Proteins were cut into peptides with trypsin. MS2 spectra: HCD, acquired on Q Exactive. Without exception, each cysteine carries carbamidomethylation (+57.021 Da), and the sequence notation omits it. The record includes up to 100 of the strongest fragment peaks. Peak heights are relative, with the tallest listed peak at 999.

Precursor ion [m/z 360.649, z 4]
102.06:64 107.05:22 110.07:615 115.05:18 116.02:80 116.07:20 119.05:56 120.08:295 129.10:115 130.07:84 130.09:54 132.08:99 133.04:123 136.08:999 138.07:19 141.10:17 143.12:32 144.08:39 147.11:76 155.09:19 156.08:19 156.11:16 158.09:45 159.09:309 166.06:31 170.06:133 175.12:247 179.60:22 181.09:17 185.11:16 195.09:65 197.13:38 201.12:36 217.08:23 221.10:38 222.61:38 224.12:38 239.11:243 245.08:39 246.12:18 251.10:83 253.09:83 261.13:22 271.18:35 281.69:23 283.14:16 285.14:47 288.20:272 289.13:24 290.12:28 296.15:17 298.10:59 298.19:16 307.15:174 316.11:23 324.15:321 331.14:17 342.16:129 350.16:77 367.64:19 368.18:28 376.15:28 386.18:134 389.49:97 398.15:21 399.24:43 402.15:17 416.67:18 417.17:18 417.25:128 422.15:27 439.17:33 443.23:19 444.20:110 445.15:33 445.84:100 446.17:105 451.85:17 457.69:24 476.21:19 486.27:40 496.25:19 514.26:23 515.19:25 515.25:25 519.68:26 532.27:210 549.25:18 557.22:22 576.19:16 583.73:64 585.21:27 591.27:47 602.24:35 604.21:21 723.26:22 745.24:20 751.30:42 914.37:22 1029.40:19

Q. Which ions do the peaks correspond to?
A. 147.11 y1+, 307.15 y2+, 444.20 y3+, 222.61 y3++, 591.27 y4+, 751.30 y5+, 376.15 y5++, 251.10 y5+++, 914.37 y6+, 457.69 y6++, 1029.40 y7+, 515.19 y7++, 583.73 y8++, 389.49 y8+++, 129.10 y1-H2O+, 130.09 y1-NH3+, 289.13 y2-H2O+, 290.12 y2-NH3+, 367.64 y5-NH3++, 246.12 a2+, 253.09 internal HD, 285.14 internal FH, 296.15 internal WH-CO, 298.10 internal HC, 324.15 internal WH, 439.17 internal WHD, 576.19 internal HDYC, 602.24 internal WHDY, 110.07 immonium H, 120.08 immonium F, 133.04 immonium C(cam), 136.08 immonium Y, 159.09 immonium W

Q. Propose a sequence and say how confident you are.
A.
1. SWHDYCFHCK [near certain, 99%]

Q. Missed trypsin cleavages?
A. Zero missed sites.